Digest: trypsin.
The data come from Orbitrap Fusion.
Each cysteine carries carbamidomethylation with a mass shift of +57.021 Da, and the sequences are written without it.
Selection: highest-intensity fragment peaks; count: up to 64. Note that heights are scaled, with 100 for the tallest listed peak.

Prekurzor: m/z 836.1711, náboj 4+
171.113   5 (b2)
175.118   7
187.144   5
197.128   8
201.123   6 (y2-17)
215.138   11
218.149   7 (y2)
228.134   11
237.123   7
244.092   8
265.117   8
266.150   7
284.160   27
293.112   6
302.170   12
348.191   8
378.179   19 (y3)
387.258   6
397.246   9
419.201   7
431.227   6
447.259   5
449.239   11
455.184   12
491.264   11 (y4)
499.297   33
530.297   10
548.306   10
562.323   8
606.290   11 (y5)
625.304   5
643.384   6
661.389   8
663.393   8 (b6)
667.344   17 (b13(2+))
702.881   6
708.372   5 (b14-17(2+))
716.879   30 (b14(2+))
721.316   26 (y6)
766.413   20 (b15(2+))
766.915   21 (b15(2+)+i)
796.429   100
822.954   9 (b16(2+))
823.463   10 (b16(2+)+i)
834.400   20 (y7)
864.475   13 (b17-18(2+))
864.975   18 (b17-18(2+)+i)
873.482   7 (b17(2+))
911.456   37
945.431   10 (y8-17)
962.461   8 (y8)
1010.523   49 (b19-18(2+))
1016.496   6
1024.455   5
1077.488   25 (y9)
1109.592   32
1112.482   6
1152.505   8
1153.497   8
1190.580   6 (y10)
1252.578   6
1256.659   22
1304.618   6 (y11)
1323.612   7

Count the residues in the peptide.
30 residues long.

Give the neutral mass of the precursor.
M = (m/z − 1.00728) × 4 = 3340.655 Da.

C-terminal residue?
Lysine, K.

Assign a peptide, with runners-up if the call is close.
1. VAINHKPGTETGQVVLTYENLDQLDDLCAK, 99%

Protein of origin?
Chromosome partitioning protein parB (parB, Q5LWG0, Ruegeria pomeroyi), residues 264 to 293.

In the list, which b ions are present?
b2, b6, b13, b14, b15, b16 and b17.

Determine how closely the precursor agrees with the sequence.
From the calculated m/z, 836.1725, an error of -1.7 ppm follows.

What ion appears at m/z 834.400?
m/z 834.400 is y7: the last 7 residues (LDDLCAK), charge 1+.